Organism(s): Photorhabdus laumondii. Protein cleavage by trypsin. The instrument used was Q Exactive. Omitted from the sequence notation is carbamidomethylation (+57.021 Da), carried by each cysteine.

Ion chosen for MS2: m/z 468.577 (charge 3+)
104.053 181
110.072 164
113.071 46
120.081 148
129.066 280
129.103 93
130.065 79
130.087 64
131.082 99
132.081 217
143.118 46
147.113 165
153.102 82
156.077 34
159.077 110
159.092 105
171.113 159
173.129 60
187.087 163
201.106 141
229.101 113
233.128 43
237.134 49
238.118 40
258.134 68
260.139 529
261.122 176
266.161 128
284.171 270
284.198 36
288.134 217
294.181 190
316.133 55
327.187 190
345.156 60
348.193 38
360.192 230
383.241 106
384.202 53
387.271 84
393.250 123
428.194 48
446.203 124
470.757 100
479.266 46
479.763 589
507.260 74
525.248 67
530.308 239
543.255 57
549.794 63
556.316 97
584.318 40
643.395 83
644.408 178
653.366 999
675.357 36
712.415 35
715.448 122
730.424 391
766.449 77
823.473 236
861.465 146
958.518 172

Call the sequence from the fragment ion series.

Precursor m/z = 468.577, charge = 3+, neutral mass = 1402.709 Da.

y ions in order from the C-terminus, measured from water plus a proton (19.018):
y1 147.113: +128.095 = K
y2 284.171: +137.058 = H
y3 383.241: +99.070 = V
y4 530.308: +147.067 = F
y5 643.395: +113.087 = L/I
y6 730.424: +87.029 = S
y7 861.465: +131.041 = M
y8 958.518: +97.053 = P
Remaining mass between the last y ion and MH+: 445.20 = a gap (residues unknown)

From a start of one proton (1.007), the b ions read from the N-terminal end:
b2 288.134: +287.127 = a gap that may be M + R, or T + W (this step gives no order)
b3 345.156: +57.022 = G
b4 446.203: +101.047 = T
b5 543.255: +97.052 = P

These singly charged ions give only part of the sequence: {287.127}GTPMSLFVHK. L is written for L/I.

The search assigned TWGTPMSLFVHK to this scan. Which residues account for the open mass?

The gap of 287.127 is TW, calculated 287.127.
Calculated mass 1402.707 Da; observed 1402.709 Da.

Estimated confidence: 99%
Ion assignments: imm(M) 104.053, imm(H) 110.072, imm(F) 120.081, y1-H2O 129.103, y1-NH3 130.087, internal GT-CO 131.082, y1 147.113, internal GT 159.077, imm(W) 159.092, internal PM-CO 201.106, internal PM 229.101, internal VH 237.134, a2 260.139, y2-H2O 266.161, y2 284.171, b2 288.134, internal PMS 316.133, b3 345.156, internal SLF 348.193, y3 383.241, internal FVH 384.202, b4-H2O 428.194, b4 446.203, y8-H2O^2+ 470.757, y8^2+ 479.763, b5-H2O 525.248, y4 530.308, b5 543.255, y10-H2O^2+ 549.794, y5 643.395, internal PMSLFV 675.357, y6-H2O 712.415, y6 730.424, y7 861.465, y8 958.518
Apparently also in the isolation window: LGIPYVFK (2+, m/z 468.78): b2 171.113, b3 284.198, y2 294.181, y3 393.250, y4 556.316, y5 653.366, y6 766.449, y7 823.473